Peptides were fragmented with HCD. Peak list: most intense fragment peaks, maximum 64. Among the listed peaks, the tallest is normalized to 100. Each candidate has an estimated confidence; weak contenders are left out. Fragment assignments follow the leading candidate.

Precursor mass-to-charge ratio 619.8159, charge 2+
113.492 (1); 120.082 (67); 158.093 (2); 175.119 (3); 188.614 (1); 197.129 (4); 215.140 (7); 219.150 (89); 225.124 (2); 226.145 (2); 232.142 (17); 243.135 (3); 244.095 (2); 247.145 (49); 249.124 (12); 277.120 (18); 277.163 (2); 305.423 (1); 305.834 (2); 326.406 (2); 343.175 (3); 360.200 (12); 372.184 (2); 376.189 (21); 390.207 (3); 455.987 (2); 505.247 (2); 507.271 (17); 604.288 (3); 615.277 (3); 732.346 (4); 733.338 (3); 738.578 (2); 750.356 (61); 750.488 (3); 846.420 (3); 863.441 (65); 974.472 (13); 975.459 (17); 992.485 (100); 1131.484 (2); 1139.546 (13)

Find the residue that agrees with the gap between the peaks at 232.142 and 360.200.
The gap comes to 128.058. The residue that fits is glutamine (Q), residue mass 128.059.

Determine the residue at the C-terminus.
Arginine (R).

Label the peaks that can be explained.
y(8) 992.485, a(2) 219.150, imm F 120.082, y(7) 863.441, y(6) 750.356, b(2) 247.145, b(3) 376.189, FE internal 277.120, y(8)-NH3 975.459, y(2) 232.142, y(4) 507.271, y(9) 1139.546, y(8)-H2O 974.472, y(3) 360.200, FE-CO internal 249.124, EL-CO internal 215.140, EL internal 243.135, y(1) 175.119, y(3)-NH3 343.175, y(6)-NH3 733.338, FEL internal 390.207, y(5)-NH3 604.288, y(7)-NH3 846.420, EL-H2O internal 225.124, y(1)-NH3 158.093, EN internal 244.095

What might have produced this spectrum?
{"VFELENFQGR": 0.99}

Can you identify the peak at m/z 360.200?
m/z 360.200 is labelled y(3), which refers to the last 3 residues (QGR), charge 1+.

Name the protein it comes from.
Beta-crystallin B1 (CRYBB1, P53674), residues 63 to 72.

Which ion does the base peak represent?
The peak at m/z 992.485 is assigned to y(8), which represents the last 8 residues (ELENFQGR), charge 1+.

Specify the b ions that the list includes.
b2 and b3.